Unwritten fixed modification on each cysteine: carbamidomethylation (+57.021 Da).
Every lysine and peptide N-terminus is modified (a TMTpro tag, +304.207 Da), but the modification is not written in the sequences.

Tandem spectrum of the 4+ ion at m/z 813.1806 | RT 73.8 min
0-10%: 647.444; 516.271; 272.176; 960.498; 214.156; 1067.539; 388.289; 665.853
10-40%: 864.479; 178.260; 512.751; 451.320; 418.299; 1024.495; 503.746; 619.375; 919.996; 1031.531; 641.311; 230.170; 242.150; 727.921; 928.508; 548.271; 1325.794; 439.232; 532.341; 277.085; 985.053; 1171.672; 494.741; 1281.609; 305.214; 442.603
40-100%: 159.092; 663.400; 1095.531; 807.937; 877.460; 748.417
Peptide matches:
1. IGGSEEM(+15.99)AWLQICEPTEKDK, secure
Theoretical neutral mass: 3248.6879 Da
Share of listed intensity explained: 78%
Bonds covered: 14 of 19
Protein match: Myomesin 2 (Myom2, Q14BI5)
Position in protein: 1279-1298
Organism: Mus musculus
What each peak is: 451.320 = y1+, 1325.794 = y6+, 663.400 = y6++, 442.603 = y6+++, 727.921 = y7++, 807.937 = y8++, 864.479 = y9++, 928.508 = y10++, 985.053 = y11++, 418.299 = b1+, 532.341 = b3+, 619.375 = b4+, 748.417 = b5+, 877.460 = b6+, 1024.495 = b7+, 1095.531 = b8+, 1281.609 = b9+, 919.996 = y10-NH3++, 960.498 = b7-CH4SO+, 1031.531 = b8-CH4SO+, 1067.539 = a8+, 214.156 = int LQ-CO, 242.150 = int LQ, 277.085 = int EM(+15.99), 159.092 = immonium W, 305.214 = whole tag

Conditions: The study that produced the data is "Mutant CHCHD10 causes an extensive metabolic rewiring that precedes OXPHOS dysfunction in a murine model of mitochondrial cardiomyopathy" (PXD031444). Organism(s): Mus musculus. Enzymatic digestion was performed using trypsin. Fragmentation by HCD; spectra measured on Orbitrap Fusion Lumos.